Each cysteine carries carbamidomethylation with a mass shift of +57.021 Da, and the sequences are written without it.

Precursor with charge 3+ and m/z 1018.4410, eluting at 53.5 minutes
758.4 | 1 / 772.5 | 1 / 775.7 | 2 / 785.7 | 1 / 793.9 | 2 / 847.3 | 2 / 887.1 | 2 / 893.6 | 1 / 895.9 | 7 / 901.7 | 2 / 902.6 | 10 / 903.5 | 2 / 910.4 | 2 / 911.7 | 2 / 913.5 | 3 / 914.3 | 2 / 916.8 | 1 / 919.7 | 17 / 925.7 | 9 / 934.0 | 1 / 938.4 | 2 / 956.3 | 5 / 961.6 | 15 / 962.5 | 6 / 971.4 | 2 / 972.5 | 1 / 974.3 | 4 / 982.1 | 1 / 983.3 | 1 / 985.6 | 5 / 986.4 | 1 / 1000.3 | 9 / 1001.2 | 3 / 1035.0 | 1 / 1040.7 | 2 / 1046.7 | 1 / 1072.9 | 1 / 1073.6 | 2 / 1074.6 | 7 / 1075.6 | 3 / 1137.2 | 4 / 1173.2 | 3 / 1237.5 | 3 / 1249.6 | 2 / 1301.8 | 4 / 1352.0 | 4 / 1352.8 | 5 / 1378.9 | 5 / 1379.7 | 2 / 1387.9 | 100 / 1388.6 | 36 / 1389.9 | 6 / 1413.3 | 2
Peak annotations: y27 2+ (1413.3), b16 2+ (793.9), b18 2+ +GC (902.6), b20 2+ +PV (1000.3), b22 2+ +CL (1137.2), b25 2+ +AEE (1301.8), b26 2+ +T (1352.0), b27 2+ +A (1387.9), b27 3+ (925.7), b27-H2O 3+ or b27-NH3 3+ (919.7)
Putative peptide: RAPGSSKGCGEGCGPQGCPVCLAEETAPY with an M+1 precursor [90%]
Mods: only the fixed ones; Cleavages seen: 8 of 28; Source protein: IgGFc-binding protein (FCGBP, Q9Y6R7)

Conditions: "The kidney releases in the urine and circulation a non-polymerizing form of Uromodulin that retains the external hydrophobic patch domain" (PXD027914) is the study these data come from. The sample was prepared from Homo sapiens. Experimental condition: method: Orbitrap Fusion Lumos, chymotrypsin digest, CID. Protein digestion was performed with chymotrypsin. Which fragmentation method? CID. MS2 resolution: low (0.5 m/z tolerance).